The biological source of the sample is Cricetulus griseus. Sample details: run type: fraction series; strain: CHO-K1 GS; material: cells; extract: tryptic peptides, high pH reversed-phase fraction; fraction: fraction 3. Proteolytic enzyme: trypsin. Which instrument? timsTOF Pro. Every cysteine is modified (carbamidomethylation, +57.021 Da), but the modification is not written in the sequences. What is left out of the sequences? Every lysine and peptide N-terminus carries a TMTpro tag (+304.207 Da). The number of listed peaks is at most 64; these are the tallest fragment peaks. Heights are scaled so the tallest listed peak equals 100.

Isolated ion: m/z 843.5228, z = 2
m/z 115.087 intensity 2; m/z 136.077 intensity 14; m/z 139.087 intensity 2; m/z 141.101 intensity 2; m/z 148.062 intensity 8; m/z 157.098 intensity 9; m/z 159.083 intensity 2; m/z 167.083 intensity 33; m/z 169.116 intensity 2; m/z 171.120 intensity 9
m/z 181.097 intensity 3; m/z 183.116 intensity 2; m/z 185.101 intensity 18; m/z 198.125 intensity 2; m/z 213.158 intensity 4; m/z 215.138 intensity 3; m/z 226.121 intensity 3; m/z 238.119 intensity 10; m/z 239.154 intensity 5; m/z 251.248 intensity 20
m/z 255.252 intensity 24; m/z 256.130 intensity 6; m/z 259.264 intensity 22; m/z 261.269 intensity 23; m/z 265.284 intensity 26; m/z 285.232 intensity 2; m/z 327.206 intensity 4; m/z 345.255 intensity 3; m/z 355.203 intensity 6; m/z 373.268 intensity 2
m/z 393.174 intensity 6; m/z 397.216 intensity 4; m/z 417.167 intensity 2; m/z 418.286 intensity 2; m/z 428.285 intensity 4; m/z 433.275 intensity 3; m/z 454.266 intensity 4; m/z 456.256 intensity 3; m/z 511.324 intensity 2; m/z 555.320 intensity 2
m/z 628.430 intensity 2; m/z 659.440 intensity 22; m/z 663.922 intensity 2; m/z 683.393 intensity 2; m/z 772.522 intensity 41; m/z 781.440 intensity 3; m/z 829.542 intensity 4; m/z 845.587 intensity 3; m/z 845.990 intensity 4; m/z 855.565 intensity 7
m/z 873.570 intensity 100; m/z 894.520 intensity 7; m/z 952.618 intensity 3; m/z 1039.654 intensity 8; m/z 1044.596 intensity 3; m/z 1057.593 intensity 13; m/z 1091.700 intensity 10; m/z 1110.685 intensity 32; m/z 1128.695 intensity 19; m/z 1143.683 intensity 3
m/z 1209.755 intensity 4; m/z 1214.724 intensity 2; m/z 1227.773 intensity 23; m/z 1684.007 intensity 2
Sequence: QLLLTPSAVVIVE
How sure: confident
Next best: none
Mods: only the fixed ones
Elemental formula: C72[13C]7H137N15[15N]2O22
Mass error: +0.6 ppm
Matched intensity: 48%
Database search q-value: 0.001
Protein: Unconventional myosin-Ic (Myo1c, A0A8C2M4C8)
Position in protein: 939-951
Organism: Cricetulus griseus
Observed mass: 1685.031 Da
Termini: one end was not made by the enzyme
Assigned peaks:
m/z 115.087 intensity 2 ion ?; m/z 136.077 intensity 14 ion ?; m/z 139.087 intensity 2 ion ?; m/z 141.101 intensity 2 ion ?; m/z 148.062 intensity 8 ion y1; m/z 157.098 intensity 9 ion ?; m/z 159.083 intensity 2 ion ?; m/z 167.083 intensity 33 ion ?; m/z 169.116 intensity 2 ion ?; m/z 171.120 intensity 9 ion ?
m/z 181.097 intensity 3 ion ?; m/z 183.116 intensity 2 ion ?; m/z 185.101 intensity 18 ion ?; m/z 198.125 intensity 2 ion ?; m/z 213.158 intensity 4 ion int(VI); m/z 215.138 intensity 3 ion int(LT); m/z 226.121 intensity 3 ion ?; m/z 238.119 intensity 10 ion int(PSA-H2O); m/z 239.154 intensity 5 ion ?; m/z 251.248 intensity 20 ion ?
m/z 255.252 intensity 24 ion ?; m/z 256.130 intensity 6 ion int(PSA); m/z 259.264 intensity 22 ion ?; m/z 261.269 intensity 23 ion ?; m/z 265.284 intensity 26 ion ?; m/z 285.232 intensity 2 ion ?; m/z 327.206 intensity 4 ion ?; m/z 345.255 intensity 3 ion ?; m/z 355.203 intensity 6 ion ?; m/z 373.268 intensity 2 ion ?
m/z 393.174 intensity 6 ion ?; m/z 397.216 intensity 4 ion ?; m/z 417.167 intensity 2 ion ?; m/z 418.286 intensity 2 ion ?; m/z 428.285 intensity 4 ion ?; m/z 433.275 intensity 3 ion b1; m/z 454.266 intensity 4 ion int(PSAVV); m/z 456.256 intensity 3 ion ?; m/z 511.324 intensity 2 ion ?; m/z 555.320 intensity 2 ion ?
m/z 628.430 intensity 2 ion ?; m/z 659.440 intensity 22 ion b3; m/z 663.922 intensity 2 ion ?; m/z 683.393 intensity 2 ion ?; m/z 772.522 intensity 41 ion b4; m/z 781.440 intensity 3 ion ?; m/z 829.542 intensity 4 ion ?; m/z 845.587 intensity 3 ion ?; m/z 845.990 intensity 4 ion ?; m/z 855.565 intensity 7 ion b5-H2O
m/z 873.570 intensity 100 ion b5; m/z 894.520 intensity 7 ion ?; m/z 952.618 intensity 3 ion b6-H2O; m/z 1039.654 intensity 8 ion b7-H2O; m/z 1044.596 intensity 3 ion ?; m/z 1057.593 intensity 13 ion ?; m/z 1091.700 intensity 10 ion ?; m/z 1110.685 intensity 32 ion b8-H2O; m/z 1128.695 intensity 19 ion b8; m/z 1143.683 intensity 3 ion ?
m/z 1209.755 intensity 4 ion b9-H2O; m/z 1214.724 intensity 2 ion ?; m/z 1227.773 intensity 23 ion b9; m/z 1684.007 intensity 2 ion ?